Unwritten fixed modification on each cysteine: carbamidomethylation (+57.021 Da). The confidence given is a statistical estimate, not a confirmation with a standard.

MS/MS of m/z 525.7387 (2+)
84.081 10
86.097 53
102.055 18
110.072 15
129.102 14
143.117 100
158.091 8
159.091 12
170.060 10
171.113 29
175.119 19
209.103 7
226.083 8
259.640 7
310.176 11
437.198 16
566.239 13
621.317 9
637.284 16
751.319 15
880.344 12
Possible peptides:
* GLENAEMMR (0.99)
Mods: none
Precursor mass error: -0.5 ppm
Backbone bonds with an ion: 6 of 8
Protein's organism: Streptococcus pneumoniae
Observed mass: 1049.463 Da
Order taken from the database: G1-L2
Peak labels: y1 175.12, y3 437.20, y4 566.24, y5 637.28, y6 751.32, b2 171.11, y1-NH3 158.09, a2 143.12, immonium L/I 86.10, immonium E 102.06

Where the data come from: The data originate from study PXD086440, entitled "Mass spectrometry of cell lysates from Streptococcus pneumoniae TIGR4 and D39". Species listed for the study: Streptococcus pneumoniae TIGR4 and Streptococcus pneumoniae D39. Protease for the digest: trypsin. Instrument for these spectra: Q Exactive HF.